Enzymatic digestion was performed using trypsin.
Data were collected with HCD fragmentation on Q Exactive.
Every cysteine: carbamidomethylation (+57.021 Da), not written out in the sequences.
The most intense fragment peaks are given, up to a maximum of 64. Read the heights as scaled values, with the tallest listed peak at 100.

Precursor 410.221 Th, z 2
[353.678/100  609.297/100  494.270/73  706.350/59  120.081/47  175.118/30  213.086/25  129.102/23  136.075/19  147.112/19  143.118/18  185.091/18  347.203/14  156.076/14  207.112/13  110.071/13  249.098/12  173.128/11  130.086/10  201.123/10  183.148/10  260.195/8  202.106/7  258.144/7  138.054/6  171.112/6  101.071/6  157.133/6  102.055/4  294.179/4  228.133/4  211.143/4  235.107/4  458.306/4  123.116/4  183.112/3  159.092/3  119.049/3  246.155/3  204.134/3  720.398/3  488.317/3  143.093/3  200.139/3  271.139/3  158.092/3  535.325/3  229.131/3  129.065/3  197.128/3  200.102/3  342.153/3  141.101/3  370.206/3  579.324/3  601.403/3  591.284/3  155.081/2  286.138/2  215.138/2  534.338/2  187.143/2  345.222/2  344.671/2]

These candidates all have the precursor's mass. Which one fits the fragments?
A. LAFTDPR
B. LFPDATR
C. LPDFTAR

C (LPDFTAR). Number of matched b and y ions: 3 for A, 4 for B and 8 for C.

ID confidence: almost certain
Identified fragments:
y1 175.12
y2 246.16
y3 347.20
y4 494.27
y5 609.30
y6 706.35
y6++ 353.68
b2 211.14
y1-NH3 158.09
y2-NH3 229.13
y5-H2O 591.28
y6-H2O++ 344.67
a2 183.15
internal-PD-CO 185.09
internal-PD 213.09
immonium F 120.08